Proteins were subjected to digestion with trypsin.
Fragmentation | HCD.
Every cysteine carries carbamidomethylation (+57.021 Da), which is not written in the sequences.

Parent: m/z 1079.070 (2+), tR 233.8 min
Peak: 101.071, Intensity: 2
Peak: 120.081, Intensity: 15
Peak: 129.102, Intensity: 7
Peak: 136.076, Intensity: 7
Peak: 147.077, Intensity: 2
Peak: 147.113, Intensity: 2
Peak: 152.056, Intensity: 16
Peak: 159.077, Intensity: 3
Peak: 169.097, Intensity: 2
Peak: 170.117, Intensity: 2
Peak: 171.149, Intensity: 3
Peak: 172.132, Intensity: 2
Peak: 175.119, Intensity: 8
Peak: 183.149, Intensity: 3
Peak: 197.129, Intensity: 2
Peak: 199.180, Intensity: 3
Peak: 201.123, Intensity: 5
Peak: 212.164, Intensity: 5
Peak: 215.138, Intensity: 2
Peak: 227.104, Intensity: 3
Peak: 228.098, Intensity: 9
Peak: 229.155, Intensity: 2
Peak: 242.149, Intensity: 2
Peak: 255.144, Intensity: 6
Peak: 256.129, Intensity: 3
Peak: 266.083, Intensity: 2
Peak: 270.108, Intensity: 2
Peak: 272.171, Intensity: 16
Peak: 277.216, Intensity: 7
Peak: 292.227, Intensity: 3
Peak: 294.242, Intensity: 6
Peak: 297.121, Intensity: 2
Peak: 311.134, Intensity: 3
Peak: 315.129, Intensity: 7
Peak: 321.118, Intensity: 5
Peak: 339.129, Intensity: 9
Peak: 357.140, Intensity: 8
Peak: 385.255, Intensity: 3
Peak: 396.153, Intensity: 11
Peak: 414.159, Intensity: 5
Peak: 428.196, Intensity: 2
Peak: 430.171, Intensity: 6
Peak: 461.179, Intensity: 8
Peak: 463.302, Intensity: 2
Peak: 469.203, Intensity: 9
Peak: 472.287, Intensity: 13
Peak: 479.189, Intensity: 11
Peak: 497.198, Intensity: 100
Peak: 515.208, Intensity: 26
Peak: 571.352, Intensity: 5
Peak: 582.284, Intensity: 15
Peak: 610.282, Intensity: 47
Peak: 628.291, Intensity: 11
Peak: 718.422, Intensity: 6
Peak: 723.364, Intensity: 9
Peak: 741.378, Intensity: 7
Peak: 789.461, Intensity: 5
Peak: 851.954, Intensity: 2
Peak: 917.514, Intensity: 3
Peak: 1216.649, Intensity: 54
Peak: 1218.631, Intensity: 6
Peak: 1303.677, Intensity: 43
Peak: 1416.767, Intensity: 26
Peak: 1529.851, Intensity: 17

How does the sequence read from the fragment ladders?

The precursor at m/z 1079.070, charge 2+, has a neutral mass of 2156.125 Da.

Stepping through the y ions from the C-terminus, beginning from water plus a proton (19.018):
y1 175.119: +156.101 = R
y2 272.171: +97.052 = P
y3 385.255: +113.084 = L/I
y4 472.287: +87.032 = S
y5 571.352: +99.065 = V
y6 718.422: +147.070 = F
y7 789.461: +71.039 = A
y8 917.514: +128.053 = Q
y 1216.649: +299.135 = a stretch of undetermined residues
y 1303.677: +87.028 = S
y 1416.767: +113.090 = L/I
y 1529.851: +113.084 = L/I
Interval from the last y ion to the full peptide (MH+): 627.28 = a stretch of undetermined residues

b ladder, read from the N-terminal end, beginning with a proton (1.007):
b 270.108: +269.101 = a stretch of undetermined residues
b 357.140: +87.032 = S
b 414.159: +57.019 = G
b 515.208: +101.049 = T
b 628.291: +113.083 = L/I
b 741.378: +113.087 = L/I

Combined: [269.101 Da]SGTLLLS[299.135 Da]QAFVSLPR. These steps give only the mass of each gap. L is written for L/I.

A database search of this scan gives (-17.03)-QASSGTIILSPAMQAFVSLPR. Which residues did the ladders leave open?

269.101 = (-17.03)-QAS (calculated 269.101)
299.135 = PAM (calculated 299.130)
The peptide's calculated mass is 2156.130 Da.

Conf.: confident
Marked peaks: 175.119 (y1), 272.171 (y2), 385.255 (y3), 472.287 (y4), 571.352 (y5), 718.422 (y6), 789.461 (y7), 917.514 (y8), 1216.649 (y11), 1303.677 (y12), 1416.767 (y13), 1529.851 (y14), 270.108 (b3), 357.140 (b4), 414.159 (b5), 515.208 (b6), 628.291 (b7), 741.378 (b8), 255.144 (y2-NH3), 339.129 (b4-H2O), 396.153 (b5-H2O), 497.198 (b6-H2O), 610.282 (b7-H2O), 723.364 (b8-H2O), 159.077 (internal AS), 169.097 (internal PA), 197.129 (internal TI-H2O), 201.123 (internal LS), 215.138 (internal TI), 256.129 (internal SPA), 428.196 (internal PAMQ), 101.071 (imm(Q)), 120.081 (imm(F))